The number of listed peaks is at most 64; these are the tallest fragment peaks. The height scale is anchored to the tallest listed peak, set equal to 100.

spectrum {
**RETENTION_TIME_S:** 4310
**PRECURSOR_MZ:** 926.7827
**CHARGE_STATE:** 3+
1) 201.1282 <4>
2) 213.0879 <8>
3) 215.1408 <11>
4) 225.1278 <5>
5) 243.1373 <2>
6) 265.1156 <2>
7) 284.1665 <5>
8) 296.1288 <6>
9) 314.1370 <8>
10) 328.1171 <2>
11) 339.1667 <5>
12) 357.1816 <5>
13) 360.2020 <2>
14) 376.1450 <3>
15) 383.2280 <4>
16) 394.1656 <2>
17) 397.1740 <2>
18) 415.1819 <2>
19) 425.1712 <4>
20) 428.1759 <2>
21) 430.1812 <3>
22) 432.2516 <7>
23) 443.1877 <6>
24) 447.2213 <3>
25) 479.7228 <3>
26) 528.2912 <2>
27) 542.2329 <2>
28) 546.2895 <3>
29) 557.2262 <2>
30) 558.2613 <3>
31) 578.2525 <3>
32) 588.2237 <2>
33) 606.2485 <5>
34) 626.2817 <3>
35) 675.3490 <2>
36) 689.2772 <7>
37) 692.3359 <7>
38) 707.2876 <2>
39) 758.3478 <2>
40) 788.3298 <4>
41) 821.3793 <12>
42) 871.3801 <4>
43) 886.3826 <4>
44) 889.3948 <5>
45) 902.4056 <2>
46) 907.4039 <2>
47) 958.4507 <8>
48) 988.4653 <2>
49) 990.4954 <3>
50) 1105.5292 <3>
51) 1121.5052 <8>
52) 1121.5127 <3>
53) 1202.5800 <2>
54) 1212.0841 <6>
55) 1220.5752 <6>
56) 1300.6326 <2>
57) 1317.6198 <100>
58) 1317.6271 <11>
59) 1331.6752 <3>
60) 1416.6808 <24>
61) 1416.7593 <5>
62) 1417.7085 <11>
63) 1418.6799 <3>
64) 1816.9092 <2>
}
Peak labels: [(215.1408, "a2"), (225.1278, "b2-18"), (243.1373, "b2"), (339.1667, "b3-18"), (357.1816, "b3"), (428.1759, "NPDT internal"), (432.2516, "y4"), (479.7228, "y8^2"), (692.3359, "y6"), (707.2876, "PDTEYT internal"), (821.3793, "y7"), (958.4507, "y8"), (990.4954, "y17^2"), (1105.5292, "y19^2"), (1121.5052, "y9"), (1202.5800, "y10-18"), (1220.5752, "y10"), (1317.6271, "y11"), (1416.6808, "y12"), (1816.9092, "y16")]
Best hit: ELNPDTEYTVTVVPVYHEMEGLSR
Estimated confidence: very strong
Calculated mass: 2777.3218 Da; Explained intensity: 33%; Backbone bonds with an ion: 13 of 23; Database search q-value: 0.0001; Order taken from the database: E1-L2, P4-D5, T6-E7, T9-V12, M19-E20, G21-R24

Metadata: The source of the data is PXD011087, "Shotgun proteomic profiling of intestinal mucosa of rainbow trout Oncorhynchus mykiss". The biological source of the sample is Oncorhynchus mykiss. Sample conditions: material: posterior intestinal mucosa; treatment: mock exposure (sterile tryptic soya broth); time: 3 days post exposure; extract: FASP tryptic digest. Enzymatic digestion was performed using trypsin. Analysis was carried out on TripleTOF 5600.